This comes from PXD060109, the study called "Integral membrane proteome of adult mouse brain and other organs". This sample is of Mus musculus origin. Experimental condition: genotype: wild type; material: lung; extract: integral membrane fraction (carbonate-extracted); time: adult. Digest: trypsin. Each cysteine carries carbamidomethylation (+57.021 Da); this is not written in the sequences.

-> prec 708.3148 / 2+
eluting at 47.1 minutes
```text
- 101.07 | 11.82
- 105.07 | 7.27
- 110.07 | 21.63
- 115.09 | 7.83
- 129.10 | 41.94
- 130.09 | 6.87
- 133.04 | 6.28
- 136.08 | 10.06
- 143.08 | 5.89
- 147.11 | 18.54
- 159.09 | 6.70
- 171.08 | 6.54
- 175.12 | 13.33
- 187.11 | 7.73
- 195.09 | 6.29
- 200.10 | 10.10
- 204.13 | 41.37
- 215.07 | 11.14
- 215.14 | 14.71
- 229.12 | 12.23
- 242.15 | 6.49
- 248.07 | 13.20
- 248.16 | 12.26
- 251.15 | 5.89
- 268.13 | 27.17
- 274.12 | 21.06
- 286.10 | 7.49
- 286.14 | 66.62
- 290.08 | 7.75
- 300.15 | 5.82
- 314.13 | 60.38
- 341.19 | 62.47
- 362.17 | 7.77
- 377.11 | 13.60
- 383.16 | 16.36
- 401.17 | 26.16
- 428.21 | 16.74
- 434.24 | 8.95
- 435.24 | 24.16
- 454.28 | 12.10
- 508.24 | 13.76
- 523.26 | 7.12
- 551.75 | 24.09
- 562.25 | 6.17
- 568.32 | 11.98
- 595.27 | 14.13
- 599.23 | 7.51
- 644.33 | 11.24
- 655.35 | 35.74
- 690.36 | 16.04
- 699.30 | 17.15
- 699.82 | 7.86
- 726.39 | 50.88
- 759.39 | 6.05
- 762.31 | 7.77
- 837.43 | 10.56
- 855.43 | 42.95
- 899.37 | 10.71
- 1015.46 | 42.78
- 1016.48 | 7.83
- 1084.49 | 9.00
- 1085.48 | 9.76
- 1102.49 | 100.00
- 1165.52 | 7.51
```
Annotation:
Imm-H 110.07
y_1-H2O 129.10
y_1-NH3 130.09
Imm-C(cam) 133.04
y_1 147.11
y_2-NH3 187.11
internal HG 195.09
y_2 204.13
b_2 215.07
internal SC 248.07
internal IH 251.15
a_3 286.14
internal CE 290.08
b_3 314.13
y_3 341.19
internal SCE 377.11
b_4-H2O 383.16
b_4 401.17
y_4 454.28
y_9²⁺ 508.24
y_10²⁺ 551.75
y_5 568.32
y_6 655.35
precursor-H2O²⁺ 699.30
y_7 726.39
y_8-H2O 837.43
y_8 855.43
y_9 1015.46
y_10-H2O 1084.49
y_10 1102.49
Likeliest peptide: [Formyl]-EGVSCEASNIHGK
Assignment confidence: highly likely, 90%
Mods: formylation on the N-terminus; Molecular formula: C56H90N18O23S; Calculated monoisotopic mass: 1414.6147 Da; Backbone bonds with an ion: 11 of 12